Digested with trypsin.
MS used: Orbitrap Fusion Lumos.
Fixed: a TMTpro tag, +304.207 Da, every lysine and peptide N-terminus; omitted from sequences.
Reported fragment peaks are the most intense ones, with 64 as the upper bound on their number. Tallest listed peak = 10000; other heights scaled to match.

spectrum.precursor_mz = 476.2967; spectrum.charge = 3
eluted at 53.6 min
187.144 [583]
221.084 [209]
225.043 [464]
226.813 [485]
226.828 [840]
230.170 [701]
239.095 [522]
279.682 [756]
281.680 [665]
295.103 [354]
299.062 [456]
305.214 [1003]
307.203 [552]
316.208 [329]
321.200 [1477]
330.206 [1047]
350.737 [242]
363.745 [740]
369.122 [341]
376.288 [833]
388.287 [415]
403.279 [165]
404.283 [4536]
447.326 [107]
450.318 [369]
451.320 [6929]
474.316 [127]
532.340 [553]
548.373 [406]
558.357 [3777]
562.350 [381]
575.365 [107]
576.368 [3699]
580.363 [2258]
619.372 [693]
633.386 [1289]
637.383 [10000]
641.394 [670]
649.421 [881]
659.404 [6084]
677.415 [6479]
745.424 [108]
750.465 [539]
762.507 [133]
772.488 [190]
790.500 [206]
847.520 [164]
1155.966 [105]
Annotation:
  451.320 y1
  580.363 y2
  637.383 y3
  750.465 y4
  404.283 b1
  576.368 b3
  677.415 b4
  790.500 b5
  847.520 b6
  562.350 y2-H2O
  281.680 y2-H2O 2+
  619.372 y3-H2O
  558.357 b3-H2O
  659.404 b4-H2O
  772.488 b5-H2O
  376.288 a1
  447.326 a2
  548.373 a3
  649.421 a4
  762.507 a5
  305.214 whole tag
ID: VATTIGEK, secure, 99%
PTMs: only the fixed ones
Theoretical neutral mass: 1425.8688 Da
Intensity explained: 78%
Backbone bonds with an ion: 6 of 7
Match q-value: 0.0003
Neutral mass: 1425.868 Da
Order not fixed by the main ion series: A2-T3